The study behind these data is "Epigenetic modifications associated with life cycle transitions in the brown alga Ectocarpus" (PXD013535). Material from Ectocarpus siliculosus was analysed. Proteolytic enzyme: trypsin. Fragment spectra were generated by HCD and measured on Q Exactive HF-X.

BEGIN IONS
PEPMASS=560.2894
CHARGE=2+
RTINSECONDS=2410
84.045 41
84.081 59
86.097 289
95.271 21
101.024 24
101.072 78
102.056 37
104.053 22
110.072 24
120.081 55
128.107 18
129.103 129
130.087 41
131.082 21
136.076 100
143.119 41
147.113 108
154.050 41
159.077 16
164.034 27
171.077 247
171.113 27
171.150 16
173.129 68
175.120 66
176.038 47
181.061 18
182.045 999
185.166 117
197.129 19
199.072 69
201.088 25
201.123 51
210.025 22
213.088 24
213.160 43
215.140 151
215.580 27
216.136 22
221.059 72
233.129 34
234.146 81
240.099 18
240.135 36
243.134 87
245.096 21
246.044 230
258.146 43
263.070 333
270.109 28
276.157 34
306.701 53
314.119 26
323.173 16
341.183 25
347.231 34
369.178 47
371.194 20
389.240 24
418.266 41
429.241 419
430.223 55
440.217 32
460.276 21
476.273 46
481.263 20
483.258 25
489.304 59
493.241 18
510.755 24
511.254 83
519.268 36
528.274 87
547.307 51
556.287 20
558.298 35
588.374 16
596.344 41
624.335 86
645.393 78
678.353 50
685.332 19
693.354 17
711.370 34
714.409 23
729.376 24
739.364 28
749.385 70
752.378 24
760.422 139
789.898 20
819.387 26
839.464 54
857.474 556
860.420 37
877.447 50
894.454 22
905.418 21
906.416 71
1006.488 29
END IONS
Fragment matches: {"y1 +K": 147.113, "y2 +E": 276.157, "y3 +L": 389.240, "y4 +S": 476.273, "y5 +A": 547.307, "y6 +M": 678.353, "y7 +A": 749.385, "y8 +Q": 877.447, "y9 +E": 1006.488, "b2 +LE": 243.134, "b3 +Q": 371.194, "y1-18": 129.103, "y1-17": 130.087, "y2-18": 258.146, "y8-17": 860.420, "y8-18^2": 430.223, "a2": 215.140, "Imm-E-18": 84.045, "Imm-K-17": 84.081, "Imm-L/I": 86.097, "Imm-Q": 101.072, "Imm-E": 102.056, "Imm-M": 104.053}
Candidates:
#1 LEQAMASLEK (0.99)
Modified residues: none
Formula: C47H82N12O17S
Precursor error: +0.1 ppm
Intensity explained: 22%
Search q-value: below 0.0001
Taxon: Ectocarpus siliculosus
Observed mass: 1118.564 Da
Residues whose order the peaks leave open: none